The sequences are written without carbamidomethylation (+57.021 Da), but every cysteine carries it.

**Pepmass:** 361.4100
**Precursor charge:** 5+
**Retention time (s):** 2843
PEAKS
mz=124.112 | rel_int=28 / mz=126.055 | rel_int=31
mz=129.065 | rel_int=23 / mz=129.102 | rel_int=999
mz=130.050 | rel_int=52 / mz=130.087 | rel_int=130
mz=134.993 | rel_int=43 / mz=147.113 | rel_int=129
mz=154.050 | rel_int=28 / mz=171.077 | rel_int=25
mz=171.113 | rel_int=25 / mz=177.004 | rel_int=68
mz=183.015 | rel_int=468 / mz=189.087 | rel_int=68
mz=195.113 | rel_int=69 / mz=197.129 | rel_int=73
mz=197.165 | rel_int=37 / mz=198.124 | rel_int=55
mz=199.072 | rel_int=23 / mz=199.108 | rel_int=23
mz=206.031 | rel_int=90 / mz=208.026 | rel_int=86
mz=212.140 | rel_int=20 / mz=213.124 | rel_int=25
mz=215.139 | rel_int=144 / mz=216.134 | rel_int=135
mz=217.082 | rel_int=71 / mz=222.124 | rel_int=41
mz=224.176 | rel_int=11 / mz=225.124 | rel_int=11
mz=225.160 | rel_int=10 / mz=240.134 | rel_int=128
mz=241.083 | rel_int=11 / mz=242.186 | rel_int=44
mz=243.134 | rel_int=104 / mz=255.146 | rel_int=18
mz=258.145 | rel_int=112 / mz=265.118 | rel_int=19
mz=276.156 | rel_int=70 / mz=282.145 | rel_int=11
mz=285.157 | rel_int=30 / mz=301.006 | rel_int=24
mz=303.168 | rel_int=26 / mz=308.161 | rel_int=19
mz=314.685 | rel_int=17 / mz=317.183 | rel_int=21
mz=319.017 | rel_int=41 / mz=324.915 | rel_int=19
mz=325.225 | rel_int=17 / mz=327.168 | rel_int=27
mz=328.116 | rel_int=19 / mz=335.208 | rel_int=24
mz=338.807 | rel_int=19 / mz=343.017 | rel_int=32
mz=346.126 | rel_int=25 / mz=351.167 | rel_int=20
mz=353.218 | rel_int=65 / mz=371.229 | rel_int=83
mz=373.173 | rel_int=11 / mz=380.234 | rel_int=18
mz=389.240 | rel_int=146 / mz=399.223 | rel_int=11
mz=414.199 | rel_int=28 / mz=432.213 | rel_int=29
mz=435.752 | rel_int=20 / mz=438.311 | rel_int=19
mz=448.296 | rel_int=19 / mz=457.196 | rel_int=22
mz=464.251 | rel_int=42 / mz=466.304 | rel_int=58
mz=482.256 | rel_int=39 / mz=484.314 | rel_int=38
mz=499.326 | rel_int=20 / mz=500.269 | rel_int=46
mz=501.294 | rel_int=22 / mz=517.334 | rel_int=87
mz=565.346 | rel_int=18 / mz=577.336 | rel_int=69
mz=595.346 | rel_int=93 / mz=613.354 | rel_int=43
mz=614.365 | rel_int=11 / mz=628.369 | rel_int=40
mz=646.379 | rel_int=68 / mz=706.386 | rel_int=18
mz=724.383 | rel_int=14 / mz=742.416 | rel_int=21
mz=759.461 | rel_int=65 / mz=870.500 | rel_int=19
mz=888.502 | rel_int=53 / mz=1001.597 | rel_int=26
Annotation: 147.113 = y1+, 276.156 = y2+, 389.240 = y3+, 517.334 = y4+, 646.379 = y5+, 759.461 = y6+, 380.234 = y6++, 888.502 = y7+, 1001.597 = y8+, 501.294 = y8++, 565.346 = y9++, 216.134 = b2+, 303.168 = b3+, 432.213 = b4+, 129.102 = y1-H2O+, 130.087 = y1-NH3+, 258.145 = y2-H2O+, 371.229 = y3-H2O+, 499.326 = y4-H2O+, 628.369 = y5-H2O+, 314.685 = y5-H2O++, 870.500 = y7-H2O+, 435.752 = y7-H2O++, 742.416 = y12-NH3++, 198.124 = b2-H2O+, 199.108 = b2-NH3+, 285.157 = b3-H2O+, 414.199 = b4-H2O+, 328.116 = internal SEE-H2O, 346.126 = internal SEE, 484.314 = internal EIKI, 500.269 = internal EEIK
Call: SKSEEIKIELEKLEK
Conf.: 0.90
Alternatives: none close
Modifications: none; Formula: C79H139N19O28; Error: +5.5 ppm; Share of listed intensity explained: 49%; Bond coverage: 12 of 14; Organism: Homo sapiens; Stretches of unproven order: S1-K2, E5-I6

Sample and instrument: The sample was taken from Homo sapiens. The digesting enzyme was trypsin. The data were collected using HCD fragmentation.